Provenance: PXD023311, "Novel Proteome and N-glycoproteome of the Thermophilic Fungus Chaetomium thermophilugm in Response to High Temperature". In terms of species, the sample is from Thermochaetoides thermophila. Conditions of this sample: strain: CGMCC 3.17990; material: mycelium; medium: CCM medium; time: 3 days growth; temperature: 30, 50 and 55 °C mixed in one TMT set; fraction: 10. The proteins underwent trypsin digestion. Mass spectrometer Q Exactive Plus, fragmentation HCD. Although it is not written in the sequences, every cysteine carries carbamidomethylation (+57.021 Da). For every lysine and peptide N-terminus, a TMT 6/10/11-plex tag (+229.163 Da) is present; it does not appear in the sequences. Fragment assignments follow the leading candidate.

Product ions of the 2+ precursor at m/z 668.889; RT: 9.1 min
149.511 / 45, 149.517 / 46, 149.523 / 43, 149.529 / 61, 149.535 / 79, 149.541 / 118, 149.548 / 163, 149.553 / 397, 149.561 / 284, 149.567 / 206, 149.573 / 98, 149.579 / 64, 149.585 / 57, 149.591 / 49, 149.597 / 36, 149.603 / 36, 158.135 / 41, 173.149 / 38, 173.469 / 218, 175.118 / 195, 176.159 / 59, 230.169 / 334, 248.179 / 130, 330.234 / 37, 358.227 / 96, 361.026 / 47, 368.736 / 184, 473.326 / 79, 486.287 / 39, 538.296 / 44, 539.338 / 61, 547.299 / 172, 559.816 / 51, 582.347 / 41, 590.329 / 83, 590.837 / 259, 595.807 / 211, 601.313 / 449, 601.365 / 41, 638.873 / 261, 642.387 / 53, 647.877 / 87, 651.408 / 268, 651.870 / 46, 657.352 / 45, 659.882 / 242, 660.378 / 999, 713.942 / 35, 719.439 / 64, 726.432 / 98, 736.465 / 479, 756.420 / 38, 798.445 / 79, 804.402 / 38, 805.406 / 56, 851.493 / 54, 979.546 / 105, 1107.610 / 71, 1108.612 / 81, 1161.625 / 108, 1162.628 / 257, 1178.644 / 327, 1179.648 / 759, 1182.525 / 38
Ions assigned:
175.118,y1+
736.465,y4+
368.736,y4++
851.493,y5+
979.546,y6+
358.227,b1+
486.287,b2+
601.313,b3+
805.406,b5+
719.439,y4-NH3+
330.234,a1+
659.882,precursor-H2O++
660.378,precursor-NH3++
230.169,whole tag
Peptide candidates: {"QQDGFKR": "95%"}
Formula: C53[13C]8H99N15[15N]2O16
Calculated monoisotopic mass: 1335.7665 Da
Explained intensity: 36%
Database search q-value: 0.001
Residues the ladder does not order: G4-F5